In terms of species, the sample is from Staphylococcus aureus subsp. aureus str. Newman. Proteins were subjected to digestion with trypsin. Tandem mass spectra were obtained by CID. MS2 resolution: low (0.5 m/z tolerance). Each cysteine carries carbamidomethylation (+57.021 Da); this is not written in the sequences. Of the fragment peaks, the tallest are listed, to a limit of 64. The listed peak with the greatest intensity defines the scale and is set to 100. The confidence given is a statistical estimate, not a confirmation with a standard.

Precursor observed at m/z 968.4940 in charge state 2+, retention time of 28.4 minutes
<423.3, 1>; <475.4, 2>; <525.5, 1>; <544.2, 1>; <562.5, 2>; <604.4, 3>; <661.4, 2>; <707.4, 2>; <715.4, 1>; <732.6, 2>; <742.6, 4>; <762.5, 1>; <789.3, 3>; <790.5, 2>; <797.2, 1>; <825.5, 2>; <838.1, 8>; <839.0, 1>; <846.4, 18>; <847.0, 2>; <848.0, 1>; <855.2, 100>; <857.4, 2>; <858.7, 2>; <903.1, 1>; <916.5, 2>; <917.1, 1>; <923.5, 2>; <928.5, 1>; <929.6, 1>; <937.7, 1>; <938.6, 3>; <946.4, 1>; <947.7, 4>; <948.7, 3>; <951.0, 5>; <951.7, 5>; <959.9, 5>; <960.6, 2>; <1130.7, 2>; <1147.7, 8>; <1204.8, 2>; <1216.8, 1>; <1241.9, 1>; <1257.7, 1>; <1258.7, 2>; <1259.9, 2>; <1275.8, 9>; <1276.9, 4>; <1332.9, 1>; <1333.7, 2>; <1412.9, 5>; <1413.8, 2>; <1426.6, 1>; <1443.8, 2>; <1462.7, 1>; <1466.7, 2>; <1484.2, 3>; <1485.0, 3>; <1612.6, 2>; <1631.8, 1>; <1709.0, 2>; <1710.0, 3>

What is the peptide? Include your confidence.
NIPQAHQSLTNKEWNR (99%)

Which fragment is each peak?
475.4 y3
604.4 y4
846.4 y6
947.7 y7
1147.7 y9
1275.8 y10
1412.9 y11
742.6 y12²⁺
855.2 y14²⁺
1130.7 y9-NH3
1258.7 y10-NH3
858.7 b8-H2O
948.7 y7 iso1
1259.9 y10-NH3 iso1
1276.9 y10 iso1
1413.8 y11 iso1

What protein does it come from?
D-3-phosphoglycerate dehydrogenase (serA, A0A0H3KDB7), residues 118 to 133.

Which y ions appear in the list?
y3, y4, y6, y7, y9, y10, y11, y12 and y14.

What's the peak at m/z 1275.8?
The m/z 1275.8 peak is y10, meaning the last 10 residues (QSLTNKEWNR), charge 1+.